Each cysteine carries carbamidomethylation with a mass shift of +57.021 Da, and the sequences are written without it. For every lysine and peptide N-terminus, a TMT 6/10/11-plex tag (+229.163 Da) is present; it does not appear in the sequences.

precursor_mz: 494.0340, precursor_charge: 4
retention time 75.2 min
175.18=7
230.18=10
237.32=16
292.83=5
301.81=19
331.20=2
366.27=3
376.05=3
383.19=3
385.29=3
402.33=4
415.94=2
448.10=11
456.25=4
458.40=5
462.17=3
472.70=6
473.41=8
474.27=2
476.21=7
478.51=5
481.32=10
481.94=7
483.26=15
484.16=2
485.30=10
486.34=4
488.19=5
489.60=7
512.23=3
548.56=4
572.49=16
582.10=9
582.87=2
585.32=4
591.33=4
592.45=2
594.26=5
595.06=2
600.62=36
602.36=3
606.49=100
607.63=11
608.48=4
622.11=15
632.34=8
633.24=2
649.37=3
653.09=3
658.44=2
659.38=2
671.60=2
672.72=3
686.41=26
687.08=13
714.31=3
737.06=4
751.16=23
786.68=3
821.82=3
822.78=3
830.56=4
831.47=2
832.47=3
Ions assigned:
m/z 175.18: y1 +R
m/z 473.41: y4 +AAR
m/z 237.32: y4++
m/z 602.36: y5 +E
m/z 301.81: y5++
m/z 830.56: y7 +VE
m/z 415.94: y7++
m/z 671.60: y10++ +KPG
m/z 448.10: y10+++
m/z 632.34: b4
m/z 572.49: b7++ +KPG
m/z 622.11: b8++ +V
m/z 686.41: b9++ +E
m/z 751.16: b10++ +E
m/z 600.62: b13+++ +AAR
m/z 485.30: b3-H2O or y11-H2O+++
m/z 474.27: y4 13C
m/z 633.24: b4 13C
m/z 831.47: y7 13C
Proposed sequence: TATEKPGVEEAARR, probability 99%
Mods: only the fixed ones
Elemental formula: C78[13C]8H147N23[15N]2O27
Calculated mass: 1972.1107 Da
Mass error: -1.9 ppm
Explained intensity: 41%
Bond coverage: 6 of 13
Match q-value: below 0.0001
Protein match: NADPH:adrenodoxin oxidoreductase, mitochondrial (Fdxr, P56522)
Protein positions: 286-299
Order not fixed by the main ion series: T1-E4, K5-G7, A11-R13

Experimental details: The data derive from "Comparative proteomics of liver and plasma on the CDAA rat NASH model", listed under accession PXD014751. The sample derives from Rattus norvegicus. Sample details: strain: Han Wistar (RjHan:WI); time: 12 weeks on diet; diet: CDAA and CSAA animals mixed in one TMT plex. The proteins were cleaved with trypsin. Instrument: Orbitrap Fusion Lumos; fragmentation: CID. Expect fragment mass errors of up to 0.5 m/z.